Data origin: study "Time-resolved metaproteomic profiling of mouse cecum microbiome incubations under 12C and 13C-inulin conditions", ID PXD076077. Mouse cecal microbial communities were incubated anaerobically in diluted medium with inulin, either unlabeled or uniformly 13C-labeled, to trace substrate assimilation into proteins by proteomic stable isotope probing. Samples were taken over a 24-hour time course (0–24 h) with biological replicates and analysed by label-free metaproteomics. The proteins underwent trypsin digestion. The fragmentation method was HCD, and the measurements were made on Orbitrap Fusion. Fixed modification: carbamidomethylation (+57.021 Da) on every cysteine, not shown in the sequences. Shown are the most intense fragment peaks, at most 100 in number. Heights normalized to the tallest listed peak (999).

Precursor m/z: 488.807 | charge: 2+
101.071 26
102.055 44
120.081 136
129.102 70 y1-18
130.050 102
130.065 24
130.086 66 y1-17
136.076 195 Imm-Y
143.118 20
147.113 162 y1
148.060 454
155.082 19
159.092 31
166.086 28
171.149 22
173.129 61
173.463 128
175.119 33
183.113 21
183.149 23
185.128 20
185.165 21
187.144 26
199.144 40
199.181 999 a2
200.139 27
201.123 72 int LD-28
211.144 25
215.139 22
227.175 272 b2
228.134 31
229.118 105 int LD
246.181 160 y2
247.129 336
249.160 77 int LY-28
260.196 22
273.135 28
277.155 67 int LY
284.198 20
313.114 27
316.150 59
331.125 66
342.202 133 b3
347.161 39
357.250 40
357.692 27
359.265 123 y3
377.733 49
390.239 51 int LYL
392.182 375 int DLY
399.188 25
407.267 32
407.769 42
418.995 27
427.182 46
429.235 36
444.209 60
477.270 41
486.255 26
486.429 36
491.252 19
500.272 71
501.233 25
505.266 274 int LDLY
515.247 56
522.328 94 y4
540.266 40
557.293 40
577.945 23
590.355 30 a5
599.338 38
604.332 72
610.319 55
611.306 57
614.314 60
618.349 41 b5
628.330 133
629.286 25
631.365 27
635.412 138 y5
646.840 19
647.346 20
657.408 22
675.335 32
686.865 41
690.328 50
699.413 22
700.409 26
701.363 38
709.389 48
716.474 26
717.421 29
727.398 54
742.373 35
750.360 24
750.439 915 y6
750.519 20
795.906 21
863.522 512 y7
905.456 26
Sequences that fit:
1. ILDLYLVK [confident, 99%]
Theoretical neutral mass: 975.6005 Da; Intensity explained: 57%; Cleavages seen: 7 of 7; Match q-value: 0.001; Residues whose order the peaks leave open: none